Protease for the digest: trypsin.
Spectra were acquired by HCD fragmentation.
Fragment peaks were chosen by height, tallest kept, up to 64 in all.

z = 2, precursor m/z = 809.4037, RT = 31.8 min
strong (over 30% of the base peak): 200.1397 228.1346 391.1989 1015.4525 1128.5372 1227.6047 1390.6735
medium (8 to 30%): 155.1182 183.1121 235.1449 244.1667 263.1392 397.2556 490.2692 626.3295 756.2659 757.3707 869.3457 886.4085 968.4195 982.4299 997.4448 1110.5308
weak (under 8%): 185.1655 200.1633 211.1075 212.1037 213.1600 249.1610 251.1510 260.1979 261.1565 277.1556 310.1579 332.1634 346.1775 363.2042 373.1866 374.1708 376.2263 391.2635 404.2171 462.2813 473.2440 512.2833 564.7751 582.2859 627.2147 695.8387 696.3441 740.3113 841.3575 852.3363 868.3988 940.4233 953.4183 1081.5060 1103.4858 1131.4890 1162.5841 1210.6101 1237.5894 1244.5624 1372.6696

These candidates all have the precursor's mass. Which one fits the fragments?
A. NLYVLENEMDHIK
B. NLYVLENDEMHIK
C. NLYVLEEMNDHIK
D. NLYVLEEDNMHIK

It is C, NLYVLEEMNDHIK.

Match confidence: 99%
Peak assignments: 185.1655 -> VL-28 internal; 200.1397 -> a2; 211.1075 -> b2-17; 213.1600 -> VL internal; 228.1346 -> b2; 235.1449 -> YV-28 internal; 249.1610 -> LY-28 internal; 251.1510 -> HI internal; 260.1979 -> y2; 263.1392 -> YV internal; 277.1556 -> LY internal; 363.2042 -> a3; 373.1866 -> b3-18; 374.1708 -> b3-17; 376.2263 -> LYV internal; 391.1989 -> b3; 397.2556 -> y3; 473.2440 -> b4-17; 490.2692 -> b4; 512.2833 -> y4; 564.7751 -> y9^2; 626.3295 -> y5; 695.8387 -> y11^2; 696.3441 -> y11^2+i; 757.3707 -> y6; 868.3988 -> y7-18; 886.4085 -> y7; 997.4448 -> y8-18; 1015.4525 -> y8; 1110.5308 -> y9-18; 1128.5372 -> y9; 1227.6047 -> y10; 1372.6696 -> y11-18; 1390.6735 -> y11